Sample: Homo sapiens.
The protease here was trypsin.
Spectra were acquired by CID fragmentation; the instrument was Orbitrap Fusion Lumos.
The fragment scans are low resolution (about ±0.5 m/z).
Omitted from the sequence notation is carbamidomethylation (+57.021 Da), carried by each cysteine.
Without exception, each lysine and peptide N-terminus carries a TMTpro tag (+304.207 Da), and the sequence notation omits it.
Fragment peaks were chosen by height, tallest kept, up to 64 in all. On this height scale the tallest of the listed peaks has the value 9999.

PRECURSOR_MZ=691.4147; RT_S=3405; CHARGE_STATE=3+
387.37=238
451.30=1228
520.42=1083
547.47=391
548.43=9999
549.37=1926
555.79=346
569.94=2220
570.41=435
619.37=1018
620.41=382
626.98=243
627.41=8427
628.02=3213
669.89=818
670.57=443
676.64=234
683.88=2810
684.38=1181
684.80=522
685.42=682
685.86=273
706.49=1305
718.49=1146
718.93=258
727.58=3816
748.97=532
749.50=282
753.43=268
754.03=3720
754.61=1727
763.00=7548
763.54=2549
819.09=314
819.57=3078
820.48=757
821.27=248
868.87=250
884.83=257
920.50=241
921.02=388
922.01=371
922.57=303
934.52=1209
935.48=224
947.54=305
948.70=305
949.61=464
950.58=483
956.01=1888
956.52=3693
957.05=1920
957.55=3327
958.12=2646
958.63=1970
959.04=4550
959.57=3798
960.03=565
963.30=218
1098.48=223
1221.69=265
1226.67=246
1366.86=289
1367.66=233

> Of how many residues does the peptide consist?
11 residues.

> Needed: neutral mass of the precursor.
The neutral mass is 2071.222 Da, from (m/z − 1.00728) × 3.

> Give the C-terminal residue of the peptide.
Lysine (K).

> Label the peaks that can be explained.
y2 (548.43), b6^2+ (627.41), b9^2+ (763.00), b8^2+ (727.58), b9-H2O^2+ (754.03), y5 (819.57), b7^2+ (683.88), b5^2+ (569.94), y2 isotope (549.37), y4 (706.49), y1 (451.30), y6 (934.52), b8-H2O^2+ (718.49), b4^2+ (520.42), y3 (619.37), y5 isotope (820.48), y3 isotope (620.41), y10^2+ (819.09), b7 (1366.86), y6 isotope (935.48)

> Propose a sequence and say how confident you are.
{"MKGNVDISAPK": "very strong, 99%"}